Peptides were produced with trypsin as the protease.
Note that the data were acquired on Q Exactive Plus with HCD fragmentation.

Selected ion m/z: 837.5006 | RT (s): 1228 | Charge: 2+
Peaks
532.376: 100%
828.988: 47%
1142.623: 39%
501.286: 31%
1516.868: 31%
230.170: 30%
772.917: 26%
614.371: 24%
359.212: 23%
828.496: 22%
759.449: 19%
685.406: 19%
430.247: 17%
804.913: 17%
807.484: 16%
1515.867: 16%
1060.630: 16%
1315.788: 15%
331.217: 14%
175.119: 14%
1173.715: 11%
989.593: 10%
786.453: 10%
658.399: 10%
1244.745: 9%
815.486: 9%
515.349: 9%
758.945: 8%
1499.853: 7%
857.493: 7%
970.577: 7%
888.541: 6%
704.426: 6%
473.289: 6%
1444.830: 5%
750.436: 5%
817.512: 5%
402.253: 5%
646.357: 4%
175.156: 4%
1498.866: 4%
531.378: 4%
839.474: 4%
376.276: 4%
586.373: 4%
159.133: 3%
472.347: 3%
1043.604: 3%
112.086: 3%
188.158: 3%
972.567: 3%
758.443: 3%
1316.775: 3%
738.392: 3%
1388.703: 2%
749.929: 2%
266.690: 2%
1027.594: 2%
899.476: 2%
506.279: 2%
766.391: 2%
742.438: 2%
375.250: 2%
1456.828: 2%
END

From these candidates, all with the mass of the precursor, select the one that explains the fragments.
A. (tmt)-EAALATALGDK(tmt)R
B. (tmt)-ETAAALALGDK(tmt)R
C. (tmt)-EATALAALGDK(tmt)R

A = (tmt)-EAALATALGDK(tmt)R. b and y ions with a match: 22 for A, 14 for B and 16 for C.

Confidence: 99%
Annotation:
175.12	y1 +R
532.38	y2 +K(tmt)
704.43	y4 +GD
817.51	y5 +L
888.54	y6 +A
989.59	y7 +T
1060.63	y8 +A
1173.72	y9 +L
1244.75	y10 +A
1315.79	y11 +A
658.40	y11(2+)
359.21	b1 +(tmt)-E
430.25	b2 +A
501.29	b3 +A
614.37	b4 +L
685.41	b5 +A
786.45	b6 +T
857.49	b7 +A
970.58	b8 +L
1027.59	b9 +G
1142.62	b10 +D
750.44	b11(2+) +K(tmt)
515.35	y2-NH3
972.57	y7-NH3
1043.60	y8-NH3
839.47	b7-H2O
331.22	a1
402.25	a2
473.29	a3
586.37	a4
828.50	p-H2O(2+)
828.99	p-NH3(2+)
112.09	Imm-R-NH3
230.17	tag ion